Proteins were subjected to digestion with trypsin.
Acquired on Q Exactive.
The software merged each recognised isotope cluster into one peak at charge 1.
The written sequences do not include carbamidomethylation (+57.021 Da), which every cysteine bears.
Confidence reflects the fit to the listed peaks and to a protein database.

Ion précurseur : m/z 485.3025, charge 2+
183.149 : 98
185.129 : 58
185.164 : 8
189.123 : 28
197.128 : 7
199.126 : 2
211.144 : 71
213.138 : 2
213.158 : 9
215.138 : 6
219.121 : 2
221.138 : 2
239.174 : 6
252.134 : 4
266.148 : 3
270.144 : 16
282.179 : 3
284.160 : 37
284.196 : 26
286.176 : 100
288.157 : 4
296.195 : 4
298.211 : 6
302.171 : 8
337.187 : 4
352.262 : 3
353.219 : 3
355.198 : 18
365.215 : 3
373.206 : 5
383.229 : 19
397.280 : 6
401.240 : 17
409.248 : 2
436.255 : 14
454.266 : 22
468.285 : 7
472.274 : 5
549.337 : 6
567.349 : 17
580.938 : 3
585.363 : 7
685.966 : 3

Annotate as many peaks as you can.
- 286.176: y3
- 185.129: b2
- 284.160: internal STL-H2O
- 189.123: y2
- 284.196: b3
- 454.266: b5-H2O
- 401.240: internal LVST
- 567.349: b6-H2O
- 270.144: internal VST-H2O
- 302.171: internal STL
- 585.363: b6
- 472.274: b5
- 288.157: internal VST
- 353.219: b4-H2O

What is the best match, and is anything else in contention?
{"ALVSTLVPLG": 0.99}

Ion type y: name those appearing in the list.
y2 and y3.

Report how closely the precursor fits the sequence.
The theoretical value, m/z 485.3026, yields a relative error of -0.2 ppm.

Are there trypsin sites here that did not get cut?
No missed sites.